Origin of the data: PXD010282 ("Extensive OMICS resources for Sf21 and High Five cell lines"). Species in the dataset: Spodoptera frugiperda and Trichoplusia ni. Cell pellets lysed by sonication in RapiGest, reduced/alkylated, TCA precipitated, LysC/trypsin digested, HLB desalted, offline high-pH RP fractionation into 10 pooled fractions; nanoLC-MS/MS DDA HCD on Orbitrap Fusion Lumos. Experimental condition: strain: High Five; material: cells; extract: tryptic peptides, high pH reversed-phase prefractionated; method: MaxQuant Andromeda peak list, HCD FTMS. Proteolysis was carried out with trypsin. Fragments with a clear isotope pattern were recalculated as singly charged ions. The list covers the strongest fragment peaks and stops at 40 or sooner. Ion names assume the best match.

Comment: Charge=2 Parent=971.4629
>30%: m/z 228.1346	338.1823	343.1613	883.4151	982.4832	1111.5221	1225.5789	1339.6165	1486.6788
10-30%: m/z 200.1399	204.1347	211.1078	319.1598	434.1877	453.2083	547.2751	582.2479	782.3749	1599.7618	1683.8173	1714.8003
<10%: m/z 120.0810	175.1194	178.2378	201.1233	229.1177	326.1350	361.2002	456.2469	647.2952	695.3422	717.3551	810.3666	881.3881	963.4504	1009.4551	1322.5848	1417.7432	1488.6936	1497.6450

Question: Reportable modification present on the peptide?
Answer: No, none to report.

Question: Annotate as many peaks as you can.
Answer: 1339.62 [y11+] | 338.18 [y2+] | 1486.68 [y12+] | 228.13 [b2+] | 883.42 [y7+] | 343.16 [b3+] | 982.48 [y8+] | 1225.58 [y10+] | 1111.52 [y9+] | 200.14 [a2+] | 782.37 [y6+] | 1714.80 [y14+] | 1599.76 [y13+] | 582.25 [y4+] | 453.21 [y3+] | 211.11 [b2-NH3+] | 175.12 [y1+] | 1322.58 [y11-NH3+] | 326.14 [b3-NH3+] | 456.25 [b4+] | 229.12 [int(LD)] | 201.12 [int(VT)] | 120.08 [imm. F] | 695.34 [y5+] | 717.36 [b6+]

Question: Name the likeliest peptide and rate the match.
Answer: NLDLFNNEVTSIEDYR
Reliability: almost certain